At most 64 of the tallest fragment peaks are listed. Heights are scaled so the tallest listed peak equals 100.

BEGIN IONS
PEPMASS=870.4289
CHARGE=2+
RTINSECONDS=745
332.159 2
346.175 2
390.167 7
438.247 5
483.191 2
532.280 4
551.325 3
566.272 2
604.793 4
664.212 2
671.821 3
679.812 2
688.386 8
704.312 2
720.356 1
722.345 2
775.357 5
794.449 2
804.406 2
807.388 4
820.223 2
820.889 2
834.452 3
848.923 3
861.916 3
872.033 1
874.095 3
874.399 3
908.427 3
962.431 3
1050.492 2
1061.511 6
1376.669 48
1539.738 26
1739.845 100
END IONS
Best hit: VTYPAFNDGSHIHGPK
Estimated probability: 99%
Modifications: none
Error: +0.3 ppm
Cleavages seen: 9 of 15
Source protein: Redoxin domain protein (Amuc_2173, B2UPV2)
Location: 33-48
Observed mass: 1738.843 Da
Peak identities: 438.247 y4, 551.325 y5 +I, 688.386 y6 +H, 1061.511 y10, 604.793 y11++ +F, 1376.669 y13 +PA, 1539.738 y14 +Y, 820.889 y15++ +T, 532.280 b5, 908.427 b8 +FND, 346.175 b3-H2O, 861.916 prec-NH3++, 1739.845 prec, 332.159 int YPA

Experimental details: The sample is from Akkermansia muciniphila ATCC BAA-835. Conditions of this sample: strain: ATCC BAA-835; treatment: monoculture; medium: BHI base medium; material: cell pellet; time: 24 h. The protease used was trypsin. The experiment used timsTOF Pro as its mass spectrometer.